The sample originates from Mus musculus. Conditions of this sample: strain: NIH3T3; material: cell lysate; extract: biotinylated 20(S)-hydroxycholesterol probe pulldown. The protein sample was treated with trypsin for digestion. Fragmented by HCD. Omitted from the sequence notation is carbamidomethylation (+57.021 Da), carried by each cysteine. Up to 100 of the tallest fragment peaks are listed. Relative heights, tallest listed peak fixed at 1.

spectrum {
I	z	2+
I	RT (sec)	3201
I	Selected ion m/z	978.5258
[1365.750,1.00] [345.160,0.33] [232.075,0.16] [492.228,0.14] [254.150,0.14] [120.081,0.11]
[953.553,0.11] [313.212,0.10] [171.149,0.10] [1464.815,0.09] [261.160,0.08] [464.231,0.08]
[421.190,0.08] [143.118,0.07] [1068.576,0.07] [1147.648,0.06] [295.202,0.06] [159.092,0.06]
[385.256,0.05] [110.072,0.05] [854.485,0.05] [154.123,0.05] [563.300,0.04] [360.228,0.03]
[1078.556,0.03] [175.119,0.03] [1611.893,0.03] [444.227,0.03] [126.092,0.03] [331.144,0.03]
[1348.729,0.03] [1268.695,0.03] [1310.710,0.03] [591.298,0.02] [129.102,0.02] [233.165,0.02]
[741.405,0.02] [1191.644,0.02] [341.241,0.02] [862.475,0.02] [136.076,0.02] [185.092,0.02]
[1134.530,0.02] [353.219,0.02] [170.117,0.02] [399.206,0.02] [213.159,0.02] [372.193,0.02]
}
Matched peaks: 120.081 imm(F); 175.119 y1; 185.092 PS internal; 213.159 VL internal; 232.075 b2; 233.165 LF-CO internal; 261.160 LF internal; 345.160 b3; 360.228 LFV internal; 385.256 y3; 421.190 CLF internal; 464.231 a4; 492.228 b4; 563.300 a5; 591.298 b5; 741.405 y6; 854.485 y7; 953.553 y8; 1068.576 y9; 1268.695 y11; 1348.729 y12-NH3; 1365.750 y12; 1464.815 y13; 1611.893 y14
Top candidate: ACLFVPSIDVLNQNPLR
Assignment confidence: 99%
Modified residues: only the fixed ones
Calculated monoisotopic mass: 1955.0299 Da
Matched intensity: 72%
Bond coverage: 11 of 16
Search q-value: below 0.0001
Protein: Exostosin-2 (Ext2, P70428)
Residues: 150-166
Taxon: Mus musculus
Observed mass: 1955.037 Da